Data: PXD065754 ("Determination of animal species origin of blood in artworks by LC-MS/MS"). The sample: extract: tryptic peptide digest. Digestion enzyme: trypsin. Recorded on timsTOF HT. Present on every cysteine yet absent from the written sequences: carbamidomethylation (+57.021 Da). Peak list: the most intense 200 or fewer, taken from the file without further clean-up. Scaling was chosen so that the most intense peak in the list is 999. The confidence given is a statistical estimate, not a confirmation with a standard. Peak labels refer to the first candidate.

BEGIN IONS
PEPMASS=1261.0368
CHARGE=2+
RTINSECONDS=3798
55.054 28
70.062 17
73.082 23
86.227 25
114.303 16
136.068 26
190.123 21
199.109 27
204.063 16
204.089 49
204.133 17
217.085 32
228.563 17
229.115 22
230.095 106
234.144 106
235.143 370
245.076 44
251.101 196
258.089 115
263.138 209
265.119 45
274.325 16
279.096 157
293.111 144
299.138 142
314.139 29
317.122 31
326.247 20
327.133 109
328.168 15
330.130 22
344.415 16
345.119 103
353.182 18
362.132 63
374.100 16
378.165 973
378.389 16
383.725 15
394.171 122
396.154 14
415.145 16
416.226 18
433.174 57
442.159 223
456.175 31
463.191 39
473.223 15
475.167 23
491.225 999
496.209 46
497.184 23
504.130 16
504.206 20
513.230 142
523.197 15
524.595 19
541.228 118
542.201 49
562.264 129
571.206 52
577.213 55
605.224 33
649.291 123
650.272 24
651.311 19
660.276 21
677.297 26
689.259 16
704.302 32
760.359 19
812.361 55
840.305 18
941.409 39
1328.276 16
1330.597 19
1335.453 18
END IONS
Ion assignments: 491.225 = y4, 378.165 = b3, 235.143 = a2, 442.159 = internal-YDY, 263.138 = b2, 251.101 = internal-YS, 279.096 = internal-YD, 293.111 = internal-YE, 513.230 = a4, 299.138 = internal-YY-CO, 562.264 = y5, 649.291 = y6, 394.171 = y3, 541.228 = b4, 258.089 = internal-PC, 327.133 = internal-YY, 230.095 = internal-PC-CO, 234.144 = y2, 345.119 = internal-PCS, 812.361 = y7, 571.206 = internal-DYYE, 265.119 = internal-YE-CO, 245.076 = internal-DE, 941.409 = y8, 605.224 = internal-YDYY, 456.175 = internal-YYE, 475.167 = internal-ETDE, 473.223 = y4-H2O
Match: VYDYYETDEFAIAEYSAPCSK
Certainty: secure, 99%
Mods: only the fixed ones
Calculated mass: 2520.0679 Da
Precursor mass error: -3.5 ppm
Intensity explained: 80%
Bond coverage: 10 of 20
Precursor neutral mass: 2520.059 Da
Residues whose order the peaks leave open: V1-Y2, Y5-A13, S20-K21